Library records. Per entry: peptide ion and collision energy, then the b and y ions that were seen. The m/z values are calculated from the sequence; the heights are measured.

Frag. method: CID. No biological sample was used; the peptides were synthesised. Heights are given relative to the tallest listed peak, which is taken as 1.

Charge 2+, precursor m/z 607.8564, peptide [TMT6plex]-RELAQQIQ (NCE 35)
BEGIN PEAKS
260.160	0.03 y2
386.271	0.04 b1
388.219	0.01 y3
414.250	0.10 b5^2
478.280	1.00 b6^2
515.314	0.07 b2
516.278	0.06 y4
534.822	0.56 b7^2
587.315	0.04 y5
628.398	0.03 b3
699.435	0.10 b4
700.399	0.04 y6
827.494	0.09 b5
829.441	0.02 y7
955.552	0.16 b6
1068.636	0.13 b7
END PEAKS

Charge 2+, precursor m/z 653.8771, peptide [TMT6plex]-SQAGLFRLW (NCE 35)
BEGIN PEAKS
205.097	0.03 y1
317.202	0.08 b1
318.181	0.05 y2
445.261	0.13 b2
474.282	0.06 y3
495.290	1.00 b7^2
516.298	0.12 b3
551.832	0.28 b8^2
573.319	0.19 b4
621.351	0.08 y4
686.403	0.47 b5
734.435	0.03 y5
791.456	0.19 y6
833.472	0.21 b6
862.493	0.20 y7
989.573	0.01 b7
990.552	0.16 y8
1102.657	0.01 b8
END PEAKS

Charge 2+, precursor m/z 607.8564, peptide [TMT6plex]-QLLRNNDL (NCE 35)
BEGIN PEAKS
358.229	0.04 b1
370.753	0.03 b4^2
427.774	0.03 b5^2
471.313	0.06 b2
484.796	0.08 b6^2
542.309	1.00 b7^2
584.397	0.08 b3
631.316	0.01 y5
740.498	0.01 b4
744.400	0.03 y6
857.484	0.05 y7
END PEAKS

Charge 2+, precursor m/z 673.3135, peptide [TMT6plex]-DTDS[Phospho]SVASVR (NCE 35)
BEGIN PEAKS
266.166	0.03 y5^2
274.187	0.09 y2
309.682	0.03 y6^2
345.197	0.28 b1
361.219	0.20 y3
393.181	0.05 y7^2
432.257	0.51 y4
446.245	0.14 b2
501.219	0.21 y9^2
531.325	0.17 y5
561.272	1.00 b3
618.357	0.85 y6
728.270	0.11 b4
785.355	0.40 y7
815.302	0.08 b5
900.382	0.06 y8
914.371	0.20 b6
985.408	0.19 b7
1001.430	0.10 y9
1072.440	0.09 b8
1171.508	0.24 b9
END PEAKS

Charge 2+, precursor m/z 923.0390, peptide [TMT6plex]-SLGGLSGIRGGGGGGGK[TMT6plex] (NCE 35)
BEGIN PEAKS
317.202	0.33 b1
376.276	0.73 y1
388.217	0.03 y8^2
430.286	0.30 b2
433.297	0.37 y2
466.267	0.10 y9^2
487.308	0.33 b3
490.319	0.13 y3
522.809	0.07 y10^2
544.329	0.43 b4
547.340	0.30 y4
551.320	0.17 y11^2
564.340	0.10 b10^2
592.851	0.07 b11^2
594.836	0.10 y12^2
604.362	0.37 y5
621.362	0.10 b12^2
651.378	0.20 y13^2
657.413	0.53 b5
661.383	0.20 y6
678.383	0.13 b14^2
679.889	0.40 y14^2
706.894	0.10 b15^2
708.399	0.37 y15^2
718.405	0.47 y7
735.405	0.53 b16^2
744.445	0.63 b6
764.941	0.50 y16^2
775.426	0.93 y8
801.467	0.53 b7
931.527	0.43 y9
1044.611	0.20 y10
1070.652	0.50 b9
1101.633	0.40 y11
1127.673	0.10 b10
1184.695	0.17 b11
1188.665	0.37 y12
1241.716	0.33 b12
1298.738	0.20 b13
1301.749	0.17 y13
1355.759	0.13 b14
1358.770	0.20 y14
1412.781	0.13 b15
1415.792	1.00 y15
1469.802	0.50 b16
1528.876	0.30 y16
END PEAKS